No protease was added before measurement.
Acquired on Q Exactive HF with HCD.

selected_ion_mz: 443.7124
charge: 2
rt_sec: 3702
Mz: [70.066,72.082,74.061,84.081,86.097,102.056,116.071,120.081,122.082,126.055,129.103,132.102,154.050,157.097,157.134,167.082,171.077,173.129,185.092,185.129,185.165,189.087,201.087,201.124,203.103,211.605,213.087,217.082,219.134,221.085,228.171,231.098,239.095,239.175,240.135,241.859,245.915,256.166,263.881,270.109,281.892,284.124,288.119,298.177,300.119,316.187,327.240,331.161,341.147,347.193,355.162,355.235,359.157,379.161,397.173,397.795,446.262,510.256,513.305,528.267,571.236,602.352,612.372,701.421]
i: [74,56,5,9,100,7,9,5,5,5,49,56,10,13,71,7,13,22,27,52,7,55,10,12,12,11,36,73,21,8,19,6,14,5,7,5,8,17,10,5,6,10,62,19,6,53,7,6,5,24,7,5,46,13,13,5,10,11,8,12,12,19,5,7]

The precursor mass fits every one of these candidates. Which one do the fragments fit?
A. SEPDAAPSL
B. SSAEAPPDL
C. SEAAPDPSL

Option C. A count of matched b and y ions gives 5 for A, 1 for B and 8 for C.

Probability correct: 0.99
Identified fragments: Imm-P = 70.066, Imm-L/I = 86.097, Imm-E = 102.056, y1 = 132.102, internal PS-28 = 157.097, internal PS-18 = 167.082, internal PS = 185.092, a2 = 189.087, internal EA = 201.087, y2-18 = 201.124, internal PD = 213.087, b2 = 217.082, y2 = 219.134, internal AAP = 240.135, b3-18 = 270.109, internal APD = 284.124, b3 = 288.119, y3-18 = 298.177, internal DPS = 300.119, y3 = 316.187, a4 = 331.161, b4-18 = 341.147, internal AAPD = 355.162, b4 = 359.157, internal PDPS = 397.173, y5-18 = 510.256, y5 = 528.267, b6 = 571.236